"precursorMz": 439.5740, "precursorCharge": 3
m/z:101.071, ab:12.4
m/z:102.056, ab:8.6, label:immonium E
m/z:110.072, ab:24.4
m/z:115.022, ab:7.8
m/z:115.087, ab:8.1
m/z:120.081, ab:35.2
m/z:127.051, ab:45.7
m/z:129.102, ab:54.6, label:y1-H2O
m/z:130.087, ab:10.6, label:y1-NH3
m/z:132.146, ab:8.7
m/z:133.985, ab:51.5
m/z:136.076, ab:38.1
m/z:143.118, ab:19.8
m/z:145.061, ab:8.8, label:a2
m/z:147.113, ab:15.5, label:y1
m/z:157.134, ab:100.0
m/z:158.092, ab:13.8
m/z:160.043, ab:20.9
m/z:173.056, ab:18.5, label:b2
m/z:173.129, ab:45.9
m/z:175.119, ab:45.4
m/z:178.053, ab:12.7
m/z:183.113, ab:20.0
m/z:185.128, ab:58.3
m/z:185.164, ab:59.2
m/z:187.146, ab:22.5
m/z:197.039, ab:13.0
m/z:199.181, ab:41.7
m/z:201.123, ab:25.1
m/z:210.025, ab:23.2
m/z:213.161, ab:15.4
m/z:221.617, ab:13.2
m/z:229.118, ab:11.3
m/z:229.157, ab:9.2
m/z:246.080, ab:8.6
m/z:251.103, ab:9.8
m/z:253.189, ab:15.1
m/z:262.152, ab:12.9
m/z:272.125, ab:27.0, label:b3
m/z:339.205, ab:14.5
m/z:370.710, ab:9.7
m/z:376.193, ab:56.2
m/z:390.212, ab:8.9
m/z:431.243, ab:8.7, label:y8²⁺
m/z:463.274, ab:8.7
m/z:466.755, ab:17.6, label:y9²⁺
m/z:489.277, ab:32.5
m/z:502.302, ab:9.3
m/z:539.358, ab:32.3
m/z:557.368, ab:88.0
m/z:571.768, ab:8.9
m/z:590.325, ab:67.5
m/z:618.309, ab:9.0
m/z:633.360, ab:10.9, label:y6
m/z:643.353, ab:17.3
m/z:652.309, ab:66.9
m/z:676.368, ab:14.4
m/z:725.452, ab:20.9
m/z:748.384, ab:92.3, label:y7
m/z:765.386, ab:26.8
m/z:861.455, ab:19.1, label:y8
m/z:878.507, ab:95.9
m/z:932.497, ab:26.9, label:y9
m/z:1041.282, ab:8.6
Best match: GDVIALDEATGKK - fairly high, 90%
PTMs: none; Theoretical neutral mass: 1315.6983 Da; Cleavages seen: 7 of 12; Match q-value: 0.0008; Measured neutral mass: 1315.700 Da

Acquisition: The peptides come from proteins digested with trypsin. The mass spectrometer used for acquisition was Orbitrap Fusion. Fragment m/z values are singly charged equivalents where a charge could be assigned, and as recorded otherwise.